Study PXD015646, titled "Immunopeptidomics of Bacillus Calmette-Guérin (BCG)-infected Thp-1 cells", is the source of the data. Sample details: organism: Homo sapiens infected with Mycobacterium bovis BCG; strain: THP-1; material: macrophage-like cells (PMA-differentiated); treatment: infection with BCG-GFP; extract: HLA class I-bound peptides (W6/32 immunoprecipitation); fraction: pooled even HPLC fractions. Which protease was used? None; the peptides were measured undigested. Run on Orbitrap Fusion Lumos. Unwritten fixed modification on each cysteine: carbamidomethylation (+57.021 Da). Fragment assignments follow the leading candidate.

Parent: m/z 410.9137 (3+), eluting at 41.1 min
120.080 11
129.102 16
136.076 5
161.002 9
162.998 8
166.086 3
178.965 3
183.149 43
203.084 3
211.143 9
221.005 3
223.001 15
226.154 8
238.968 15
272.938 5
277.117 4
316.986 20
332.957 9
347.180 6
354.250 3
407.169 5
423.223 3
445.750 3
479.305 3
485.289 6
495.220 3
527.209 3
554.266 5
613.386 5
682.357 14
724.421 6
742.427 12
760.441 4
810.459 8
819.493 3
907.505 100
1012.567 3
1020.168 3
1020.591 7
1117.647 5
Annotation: 120.080 (Imm-F), 166.086 (y1+), 183.149 (a2+), 211.143 (b2+), 226.154 (internal PK), 277.117 (y2-H2O+), 354.250 (internal PKK), 423.223 (y3+), 485.289 (internal PKKM), 554.266 (y4+), 613.386 (internal PKKMK), 682.357 (y5+), 742.427 (internal PKKMKE), 810.459 (y6+), 907.505 (y7+), 1020.591 (y8+), 1117.647 (y9+)
Proposed peptide: LPIPKKMKEF (0.99)
Mass error: -1.1 ppm | Backbone bonds with an ion: 8 of 9 | Protein: WD repeat and SOCS box-containing protein 2 (WSB2, Q9NYS7) | Location: 389-398